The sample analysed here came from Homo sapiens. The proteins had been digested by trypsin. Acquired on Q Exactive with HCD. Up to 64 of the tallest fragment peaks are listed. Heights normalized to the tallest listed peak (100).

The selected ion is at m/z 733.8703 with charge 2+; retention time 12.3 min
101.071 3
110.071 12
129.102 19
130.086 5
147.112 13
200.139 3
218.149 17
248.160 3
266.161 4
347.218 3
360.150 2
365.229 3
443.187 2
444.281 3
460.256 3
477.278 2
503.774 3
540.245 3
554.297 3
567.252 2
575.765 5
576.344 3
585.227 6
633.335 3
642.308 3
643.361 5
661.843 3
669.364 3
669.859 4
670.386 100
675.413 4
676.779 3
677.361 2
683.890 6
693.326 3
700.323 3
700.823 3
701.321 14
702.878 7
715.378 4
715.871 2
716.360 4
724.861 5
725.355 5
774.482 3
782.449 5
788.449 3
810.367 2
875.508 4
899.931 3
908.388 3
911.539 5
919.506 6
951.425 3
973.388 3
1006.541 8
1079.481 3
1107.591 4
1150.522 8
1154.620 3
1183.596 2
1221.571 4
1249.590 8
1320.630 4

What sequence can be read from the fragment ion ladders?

The precursor sits at m/z 733.8703 with charge 2+, so the neutral mass is 1465.726 Da.

The y series goes from the C-terminus, and its starting value is water plus a proton (19.018):
y1 147.112: +128.094 = K
y2 218.149: +71.037 = A
y 669.364: +451.215 = a stretch that the mass alone does not identify
y 782.449: +113.085 = L/I
y 919.506: +137.057 = H
y 1006.541: +87.035 = S
y 1107.591: +101.050 = T
Mass difference, last y ion to MH+: 359.14 = a stretch that the mass alone does not identify

We read the b series from the N-terminus, starting from a proton (1.007):
b 360.150: +359.143 = a stretch that the mass alone does not identify
b 951.425: +591.275 = a stretch that the mass alone does not identify
b 1079.481: +128.056 = Q
b 1150.522: +71.041 = A
b 1249.590: +99.068 = V
b 1320.630: +71.040 = A
Delta (MH+ - H2O - last b): 128.09 = K

The complement of y 669.364 lies 153.05 from b 951.425: H(+15.99)

What the steps support is [359.143]TSHLH(ox)QAVAK; they leave the rest open. Each L may be isoleucine.

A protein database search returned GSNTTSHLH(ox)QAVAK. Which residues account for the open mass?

GSNT accounts for the 359.143 gap (calc. 359.144).
The peptide's calculated mass is 1465.727 Da.

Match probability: 0.90
Peaks accounted for: 101.071 immonium Q, 110.071 immonium H, 129.102 y1-H2O, 130.086 y1-NH3, 147.112 y1, 200.139 y2-H2O, 218.149 y2, 360.150 b4, 443.187 b5-H2O, 460.256 y8++, 503.774 y9++, 540.245 b10++, 554.297 y10++, 567.252 b11-NH3++, 575.765 b11++, 661.843 y12++, 669.364 y6, 724.861 prec-H2O++, 725.355 prec-NH3++, 782.449 y7, 919.506 y8, 951.425 b9, 1006.541 y9, 1079.481 b10, 1107.591 y10, 1150.522 b11, 1249.590 b12, 1320.630 b13